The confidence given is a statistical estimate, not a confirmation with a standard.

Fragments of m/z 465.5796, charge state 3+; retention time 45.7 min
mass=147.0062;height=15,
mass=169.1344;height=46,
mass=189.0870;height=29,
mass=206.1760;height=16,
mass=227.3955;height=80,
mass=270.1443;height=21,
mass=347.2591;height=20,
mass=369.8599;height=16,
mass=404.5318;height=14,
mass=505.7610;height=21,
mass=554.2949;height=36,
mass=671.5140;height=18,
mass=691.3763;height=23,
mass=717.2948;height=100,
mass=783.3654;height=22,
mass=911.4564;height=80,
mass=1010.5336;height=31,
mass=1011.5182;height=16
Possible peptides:
- STVPVGYTESARK (fairly confident)
Modifications: none; Intensity explained: 40%; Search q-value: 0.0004; From protein: UDP-glucose 6-dehydrogenase (cps2K, Q9ZIH8); Taxon: Streptococcus pneumoniae
Fragment assignments: 911.4564 [y8]; 554.2949 [y10^2]; 1010.5336 [y9]; 189.0870 [b2]; 691.3763 [y6]; 270.1443 [b3-H2O]; 505.7610 [y9^2]

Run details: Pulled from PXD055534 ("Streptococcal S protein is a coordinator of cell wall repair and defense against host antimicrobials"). Sample from Streptococcus pneumoniae D39. Sample details: strain: D39; material: cell lysate; medium: C+Y medium; time: exponential phase (OD600 0.2); extract: GFP-Trap pull-down. The proteins had been digested by trypsin. The peptides were measured on Orbitrap Exploris 480.